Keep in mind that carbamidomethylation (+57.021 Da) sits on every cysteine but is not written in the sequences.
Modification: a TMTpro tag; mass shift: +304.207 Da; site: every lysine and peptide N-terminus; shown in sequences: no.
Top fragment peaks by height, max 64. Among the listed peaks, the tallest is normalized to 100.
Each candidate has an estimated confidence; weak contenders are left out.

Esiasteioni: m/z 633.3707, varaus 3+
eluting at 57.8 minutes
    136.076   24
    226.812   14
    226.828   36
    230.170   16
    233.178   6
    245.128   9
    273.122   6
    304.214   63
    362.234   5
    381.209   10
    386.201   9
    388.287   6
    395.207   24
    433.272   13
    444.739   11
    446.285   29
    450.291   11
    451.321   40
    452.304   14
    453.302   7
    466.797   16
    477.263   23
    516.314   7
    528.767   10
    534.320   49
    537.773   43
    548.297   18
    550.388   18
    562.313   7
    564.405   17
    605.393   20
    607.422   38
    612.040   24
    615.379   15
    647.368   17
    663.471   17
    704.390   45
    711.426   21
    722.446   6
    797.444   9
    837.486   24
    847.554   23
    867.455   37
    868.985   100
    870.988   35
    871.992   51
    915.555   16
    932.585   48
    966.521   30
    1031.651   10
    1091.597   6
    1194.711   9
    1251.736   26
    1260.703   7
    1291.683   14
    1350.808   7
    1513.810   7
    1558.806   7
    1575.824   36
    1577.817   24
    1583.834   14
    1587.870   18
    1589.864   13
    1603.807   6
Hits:
1) GDAVGYVPLDKR [0.99]
Monoisotopic mass: 1897.0918 Da; Cleavages seen: 9 of 11
Labelled peaks: 607.422 [y2]; 304.214 [y2^2]; 722.446 [y3]; 932.585 [y5]; 466.797 [y5^2]; 1031.651 [y6]; 1194.711 [y7]; 1251.736 [y8]; 1350.808 [y9]; 711.426 [y10^2]; 362.234 [b1]; 477.263 [b2]; 548.297 [b3]; 647.368 [b4]; 704.390 [b5]; 867.455 [b6]; 966.521 [b7]; 1291.683 [b10]; 915.555 [y5-17]; 136.076 [imm Y]

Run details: The peptides come from proteins digested with trypsin. The mass spectrometer was Orbitrap Fusion Lumos.